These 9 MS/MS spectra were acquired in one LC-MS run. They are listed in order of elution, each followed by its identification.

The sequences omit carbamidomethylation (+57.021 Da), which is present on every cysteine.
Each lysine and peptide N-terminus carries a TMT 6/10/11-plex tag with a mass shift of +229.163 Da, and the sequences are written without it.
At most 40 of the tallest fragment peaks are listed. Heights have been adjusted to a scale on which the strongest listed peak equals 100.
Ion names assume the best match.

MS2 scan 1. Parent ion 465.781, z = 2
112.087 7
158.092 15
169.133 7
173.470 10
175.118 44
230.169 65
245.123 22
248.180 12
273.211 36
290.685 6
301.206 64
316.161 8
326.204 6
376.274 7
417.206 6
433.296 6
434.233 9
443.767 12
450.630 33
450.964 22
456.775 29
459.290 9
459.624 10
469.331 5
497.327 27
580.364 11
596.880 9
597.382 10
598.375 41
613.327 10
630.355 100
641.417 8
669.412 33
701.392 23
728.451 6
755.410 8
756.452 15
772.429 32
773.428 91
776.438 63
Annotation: 175.118 [y1], 434.233 [y4], 630.355 [y6], 301.206 [b1], 497.327 [b3], 598.375 [b4], 669.412 [b5], 158.092 [y1-NH3], 245.123 [y2-NH3], 316.161 [y3-NH3], 417.206 [y4-NH3], 613.327 [y6-NH3], 580.364 [b4-H2O], 273.211 [a1], 469.331 [a3], 641.417 [a5], 456.775 [precursor-H2O²⁺], 112.087 [R-NH3 immonium], 230.169 [cleaved tag]
Possible peptides: {"APVTASR": "confident"}

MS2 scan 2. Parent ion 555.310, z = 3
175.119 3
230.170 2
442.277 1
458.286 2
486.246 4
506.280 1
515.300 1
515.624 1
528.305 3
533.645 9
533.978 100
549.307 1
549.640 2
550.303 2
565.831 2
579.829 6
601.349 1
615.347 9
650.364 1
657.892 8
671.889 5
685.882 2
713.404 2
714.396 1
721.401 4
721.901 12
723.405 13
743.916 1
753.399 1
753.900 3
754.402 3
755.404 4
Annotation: 175.119 [y1], 506.280 [y4], 458.286 [b4²⁺], 579.829 [b6²⁺], 615.347 [b7²⁺], 671.889 [b8²⁺], 442.277 [y4-CH4SO], 533.978 [precursor-CH4SO³⁺], 549.307 [precursor-H2O³⁺], 549.640 [precursor-NH3³⁺], 230.170 [cleaved tag]
Possible peptides: {"AQKENEAIM[Oxidation]R": "probable"}

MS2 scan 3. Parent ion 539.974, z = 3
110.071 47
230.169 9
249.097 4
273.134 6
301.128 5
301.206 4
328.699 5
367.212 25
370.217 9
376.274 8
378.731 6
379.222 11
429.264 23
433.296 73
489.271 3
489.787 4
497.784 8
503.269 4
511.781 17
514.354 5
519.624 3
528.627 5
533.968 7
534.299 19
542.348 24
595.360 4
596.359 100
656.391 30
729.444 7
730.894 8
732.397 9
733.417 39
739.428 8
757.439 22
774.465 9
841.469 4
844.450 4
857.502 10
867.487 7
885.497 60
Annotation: 376.274 [y1], 433.296 [y2], 596.359 [y3], 733.417 [y4], 367.212 [y4²⁺], 301.206 [b1], 429.264 [b2], 542.348 [b3], 656.391 [b4], 757.439 [b5], 885.497 [b6], 511.781 [b7²⁺], 844.450 [y5-NH3], 739.428 [b5-H2O], 867.487 [b6-H2O], 503.269 [b7-NH3²⁺], 514.354 [a3], 729.444 [a5], 857.502 [a6], 533.968 [precursor-H2O³⁺], 534.299 [precursor-NH3³⁺], 273.134 [int HY-CO], 301.128 [int HY], 110.071 [H immonium], 230.169 [cleaved tag]
Possible peptides: {"AQINTQHYGK": "confident"}

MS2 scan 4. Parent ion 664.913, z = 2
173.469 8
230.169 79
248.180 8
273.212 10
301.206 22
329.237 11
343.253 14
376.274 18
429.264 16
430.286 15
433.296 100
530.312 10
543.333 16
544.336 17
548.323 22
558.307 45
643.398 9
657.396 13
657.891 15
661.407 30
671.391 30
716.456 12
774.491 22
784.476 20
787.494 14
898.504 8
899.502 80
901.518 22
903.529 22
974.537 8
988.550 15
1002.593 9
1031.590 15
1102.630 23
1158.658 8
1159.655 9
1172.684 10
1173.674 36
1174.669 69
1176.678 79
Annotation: 376.274 [y1], 901.518 [y6], 329.237 [b1], 543.333 [b3], 230.169 [cleaved tag]
Possible peptides: {"VVDAPEIK": "probable"}

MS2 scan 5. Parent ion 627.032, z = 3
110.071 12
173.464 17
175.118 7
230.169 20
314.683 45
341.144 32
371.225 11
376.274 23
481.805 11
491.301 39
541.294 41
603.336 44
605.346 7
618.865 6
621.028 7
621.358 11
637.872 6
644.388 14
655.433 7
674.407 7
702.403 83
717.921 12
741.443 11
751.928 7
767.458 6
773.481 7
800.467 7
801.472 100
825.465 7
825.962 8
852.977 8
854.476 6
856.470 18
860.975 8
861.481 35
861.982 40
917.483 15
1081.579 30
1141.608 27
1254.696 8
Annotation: 175.118 [y1], 917.483 [y8], 637.872 [y9²⁺], 751.928 [y11²⁺], 605.346 [b3], 481.805 [b4²⁺], 644.388 [b7²⁺], 717.921 [b8²⁺], 767.458 [b9²⁺], 621.028 [precursor-H2O³⁺], 621.358 [precursor-NH3³⁺], 230.169 [cleaved tag]
Possible peptides: {"FVEKPVEFVGNR": "confident"}

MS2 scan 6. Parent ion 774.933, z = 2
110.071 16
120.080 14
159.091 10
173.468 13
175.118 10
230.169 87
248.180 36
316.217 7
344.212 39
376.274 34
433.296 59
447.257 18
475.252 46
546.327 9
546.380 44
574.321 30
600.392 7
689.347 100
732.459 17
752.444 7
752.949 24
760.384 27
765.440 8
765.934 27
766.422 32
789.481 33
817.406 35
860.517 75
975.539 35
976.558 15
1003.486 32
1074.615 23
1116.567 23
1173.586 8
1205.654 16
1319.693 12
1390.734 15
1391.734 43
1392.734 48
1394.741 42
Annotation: 376.274 [y1], 433.296 [y2], 546.380 [y3], 732.459 [y4], 789.481 [y5], 860.517 [y6], 975.539 [y7], 1074.615 [y8], 1205.654 [y9], 344.212 [b1], 475.252 [b2], 574.321 [b3], 689.347 [b4], 760.384 [b5], 817.406 [b6], 1003.486 [b7], 1116.567 [b8], 1173.586 [b9], 316.217 [a1], 447.257 [a2], 546.327 [a3], 765.934 [precursor-H2O²⁺], 766.422 [precursor-NH3²⁺], 159.091 [W immonium], 230.169 [cleaved tag]
Possible peptides: {"NMVDAGWLGK": "confident"}

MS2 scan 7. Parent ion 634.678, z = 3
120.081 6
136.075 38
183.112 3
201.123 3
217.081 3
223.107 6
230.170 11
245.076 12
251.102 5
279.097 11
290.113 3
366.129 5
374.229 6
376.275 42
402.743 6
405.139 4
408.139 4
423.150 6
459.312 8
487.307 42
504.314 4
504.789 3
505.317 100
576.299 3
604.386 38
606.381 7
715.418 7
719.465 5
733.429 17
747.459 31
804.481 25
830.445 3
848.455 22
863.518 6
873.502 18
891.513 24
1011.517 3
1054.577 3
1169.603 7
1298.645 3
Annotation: 376.275 [y1], 505.317 [y2], 604.386 [y3], 733.429 [y4], 848.455 [y5], 1011.517 [y6], 487.307 [b3], 747.459 [b5], 804.481 [b6], 891.513 [b7], 1054.577 [b8], 1169.603 [b9], 1298.645 [b10], 715.418 [y4-H2O], 830.445 [y5-H2O], 873.502 [b7-H2O], 459.312 [a3], 719.465 [a5], 863.518 [a7], 217.081 [int DE-CO], 223.107 [int SY-CO], 245.076 [int DE], 251.102 [int SY], 279.097 [int YD], 366.129 [int SYD], 408.139 [int YDE], 423.150 [int GSYD], 120.081 [F immonium], 136.075 [Y immonium], 230.170 [cleaved tag]
Possible peptides: {"SGIFLGSYDEVEK": "confident"}

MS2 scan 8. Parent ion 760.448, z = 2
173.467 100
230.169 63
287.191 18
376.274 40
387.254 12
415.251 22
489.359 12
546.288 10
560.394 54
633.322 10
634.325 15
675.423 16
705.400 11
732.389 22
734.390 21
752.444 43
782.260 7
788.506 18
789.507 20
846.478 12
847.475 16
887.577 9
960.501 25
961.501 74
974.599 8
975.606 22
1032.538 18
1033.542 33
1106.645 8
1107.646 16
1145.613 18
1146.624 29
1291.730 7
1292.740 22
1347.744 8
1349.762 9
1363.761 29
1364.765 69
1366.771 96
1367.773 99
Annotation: 376.274 [y1], 489.359 [y2], 560.394 [y3], 675.423 [y4], 788.506 [y5], 887.577 [y6], 974.599 [y7], 287.191 [b1], 415.251 [b2], 546.288 [b3], 633.322 [b4], 732.389 [b5], 960.501 [b7], 387.254 [a2], 230.169 [cleaved tag]
Possible peptides: {"GQMSVLDALK": "confident"}

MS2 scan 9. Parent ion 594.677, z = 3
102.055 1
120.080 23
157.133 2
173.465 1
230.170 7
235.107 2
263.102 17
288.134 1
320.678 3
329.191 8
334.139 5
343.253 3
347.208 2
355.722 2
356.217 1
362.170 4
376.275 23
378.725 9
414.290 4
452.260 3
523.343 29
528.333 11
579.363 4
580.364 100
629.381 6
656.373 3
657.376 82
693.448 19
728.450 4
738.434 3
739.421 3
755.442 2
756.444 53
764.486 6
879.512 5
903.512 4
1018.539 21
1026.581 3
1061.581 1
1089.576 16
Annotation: 376.275 [y1], 523.343 [y2], 580.364 [y3], 693.448 [y4], 764.486 [y5], 879.512 [y6], 1026.581 [y7], 343.253 [b1], 414.290 [b2], 528.333 [b3], 657.376 [b4], 756.444 [b5], 903.512 [b6], 1018.539 [b7], 1089.576 [b8], 738.434 [b5-H2O], 739.421 [b5-NH3], 629.381 [a4], 728.450 [a5], 1061.581 [a8], 235.107 [int FD-CO], 263.102 [int FD], 334.139 [int FDA], 362.170 [int VFD], 102.055 [E immonium], 120.080 [F immonium], 230.170 [cleaved tag]
Possible peptides: {"IANEVFDALGFK": "confident"}

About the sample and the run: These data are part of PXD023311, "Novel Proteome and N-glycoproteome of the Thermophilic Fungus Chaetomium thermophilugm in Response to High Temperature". Source species: Thermochaetoides thermophila. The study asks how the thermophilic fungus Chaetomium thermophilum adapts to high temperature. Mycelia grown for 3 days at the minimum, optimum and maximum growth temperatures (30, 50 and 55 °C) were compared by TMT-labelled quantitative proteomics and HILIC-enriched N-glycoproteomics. Sample conditions: strain: CGMCC 3.17990; material: mycelium; medium: CCM medium; time: 3 days growth; temperature: 30, 50 and 55 °C mixed in one TMT set; fraction: 14. The proteins had been digested by trypsin. These are HCD spectra acquired on Q Exactive Plus.